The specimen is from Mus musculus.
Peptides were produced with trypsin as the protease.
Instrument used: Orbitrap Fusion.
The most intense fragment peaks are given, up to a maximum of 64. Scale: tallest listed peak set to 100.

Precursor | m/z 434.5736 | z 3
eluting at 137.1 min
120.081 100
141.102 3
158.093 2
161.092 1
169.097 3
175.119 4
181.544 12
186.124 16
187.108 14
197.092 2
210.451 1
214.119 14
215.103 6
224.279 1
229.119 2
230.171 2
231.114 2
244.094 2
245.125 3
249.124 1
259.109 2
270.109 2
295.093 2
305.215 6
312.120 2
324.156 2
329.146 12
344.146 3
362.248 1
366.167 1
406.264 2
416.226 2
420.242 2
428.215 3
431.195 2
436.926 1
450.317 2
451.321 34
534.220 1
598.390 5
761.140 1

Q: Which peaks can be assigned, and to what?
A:
- 451.321: y1
- 598.390: y2
- 214.119: b2
- 329.146: b3
- 428.215: b4
- 197.092: b2-NH3
- 312.120: b3-NH3
- 186.124: a2
- 187.108: int. VD-CO
- 215.103: int. VD
- 229.119: int. VE
- 344.146: int. DVE
- 120.081: imm(F)
- 305.215: tag ion

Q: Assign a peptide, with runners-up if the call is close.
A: NVDVEFFK[TMTpro] 98%